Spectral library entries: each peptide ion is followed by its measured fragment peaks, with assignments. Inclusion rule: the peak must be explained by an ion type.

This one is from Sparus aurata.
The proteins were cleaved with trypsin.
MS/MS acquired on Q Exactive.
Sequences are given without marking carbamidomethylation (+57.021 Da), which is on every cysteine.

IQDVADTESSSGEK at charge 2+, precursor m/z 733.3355
> (102.055,30) E immonium
> (129.101,63) y1-H2O
> (147.111,37) y1
> (214.153,24) a2
> (225.122,44) b2-NH3
> (242.148,52) b2
> (357.173,68) b3
> (507.238,23) y5
> (594.265,39) y6
> (824.353,52) y8
> (939.380,46) y9
> (1010.416,93) y10
> (1109.480,35) y11
> (1224.516,100) y12
Match confidence: high

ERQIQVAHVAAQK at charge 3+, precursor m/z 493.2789
> (102.055,23) a1
> (110.072,43) H immonium
> (129.102,100) y1-H2O
> (130.087,28) y1-NH3
> (147.113,49) y1
> (258.145,15) y2-NH3
> (417.244,10) y4
> (481.763,12) b8++
> (482.262,13) b8++ iso1
> (531.297,13) b9++
> (566.815,8) b10++
> (653.371,8) y6
> (655.352,10) b5
> (825.459,14) b7
Match confidence: fairly high

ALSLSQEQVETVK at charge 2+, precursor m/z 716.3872
> (101.071,23) Q immonium
> (129.102,48) y1-H2O
> (130.086,31) y1-NH3
> (147.112,58) y1
> (157.133,100) a2
> (173.128,48) int LS-CO
> (185.127,80) b2
> (201.122,59) int LS
> (216.097,20) int SQ
> (244.164,15) a3
> (254.148,58) b3-H2O
> (272.159,62) b3
> (347.227,25) y3
> (476.268,31) y4
> (575.338,18) y5
> (703.394,26) y6
> (832.437,40) y7
> (943.476,17) y8-NH3
> (960.495,29) y8
> (1047.525,96) y9
> (1160.620,17) y10
> (1247.641,34) y11
Match confidence: high

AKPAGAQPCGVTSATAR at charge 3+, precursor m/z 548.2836
> (129.065,9) int AG
> (141.101,10) int PA-CO
> (169.096,10) int PA
> (173.127,10) int VT-CO
> (175.118,33) y1
> (200.101,8) int AQ
> (200.137,12) b2
> (201.122,8) int VT
> (226.117,21) int QP
> (230.094,12) int PC-CO
> (258.089,12) int PC
> (297.154,15) int AQP
> (315.110,8) int PCG
> (418.237,22) y4
> (425.211,28) int PAGAQ
> (505.269,40) y5
> (510.247,23) y10++
> (606.316,100) y6
> (624.341,23) b7
> (705.384,10) y7
> (762.404,50) y8
> (922.434,19) y9
> (938.442,17) b10
> (1019.485,34) y10
Match confidence: high

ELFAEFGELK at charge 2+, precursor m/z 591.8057
> (84.045,11) E-H2O immonium
> (84.081,15) K-NH3 immonium
> (86.097,63) L/I immonium
> (102.055,11) a1
> (120.080,100) F immonium
> (129.102,19) y1-H2O
> (130.086,8) y1-NH3
> (147.112,17) y1
> (187.070,5) int GE
> (191.117,12) int FA-CO
> (201.086,6) int AE
> (215.138,56) a2
> (219.112,11) int FA
> (225.122,8) b2-H2O
> (243.133,17) b2
> (260.195,14) y2
> (334.138,8) int EFG
> (348.153,6) int FAE
> (372.190,15) b3-H2O
> (443.226,3) b4-H2O
> (446.259,10) y4
> (704.358,4) y6-H2O
> (722.368,21) y6
> (793.404,30) y7
> (940.471,22) y8
Match confidence: high

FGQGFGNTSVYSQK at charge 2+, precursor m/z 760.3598
> (120.080,100) F immonium
> (129.102,66) y1-H2O
> (130.086,28) y1-NH3
> (136.075,76) Y immonium
> (147.112,62) y1
> (205.096,25) b2
> (362.201,27) y3
> (525.264,55) y4
> (711.360,25) y6
> (812.408,19) y7
> (983.473,49) y9
> (1187.565,42) y11
Match confidence: high